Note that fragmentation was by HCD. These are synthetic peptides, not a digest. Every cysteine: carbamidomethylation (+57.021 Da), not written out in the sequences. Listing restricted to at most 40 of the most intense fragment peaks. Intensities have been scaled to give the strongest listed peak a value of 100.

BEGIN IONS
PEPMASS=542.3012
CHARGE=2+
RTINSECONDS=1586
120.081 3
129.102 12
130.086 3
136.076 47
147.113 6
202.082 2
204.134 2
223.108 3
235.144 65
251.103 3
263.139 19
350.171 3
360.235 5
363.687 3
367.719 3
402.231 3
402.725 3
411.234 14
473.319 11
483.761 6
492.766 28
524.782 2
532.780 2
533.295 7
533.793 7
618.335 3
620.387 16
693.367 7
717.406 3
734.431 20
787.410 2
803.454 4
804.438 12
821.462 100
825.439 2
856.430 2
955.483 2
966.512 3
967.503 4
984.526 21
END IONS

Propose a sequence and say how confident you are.
VYSNFLRGK
Match confidence: 0.99

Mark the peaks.
  120.08 imm(F)
  129.10 y1-H2O
  130.09 y1-NH3
  136.08 imm(Y)
  147.11 y1
  202.08 internal SN
  204.13 y2
  223.11 internal YS-CO
  235.14 a2
  251.10 internal YS
  263.14 b2
  350.17 b3
  360.24 y3
  367.72 y6^2
  402.23 y7-H2O^2
  402.73 y7-NH3^2
  411.23 y7^2
  473.32 y4
  483.76 y8-H2O^2
  492.77 y8^2
  533.30 parent-H2O^2
  533.79 parent-H2O^2 iso1
  620.39 y5
  717.41 y6-NH3
  734.43 y6
  803.45 y7-H2O
  804.44 y7-NH3
  821.46 y7
  966.51 y8-H2O
  967.50 y8-NH3
  984.53 y8

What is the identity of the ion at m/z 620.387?
The peak at m/z 620.387 belongs to y5, i.e. the last 5 residues (FLRGK), charge 1+.

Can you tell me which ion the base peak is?
The signal at m/z 821.462 is annotated y7: the last 7 residues (SNFLRGK), charge 1+.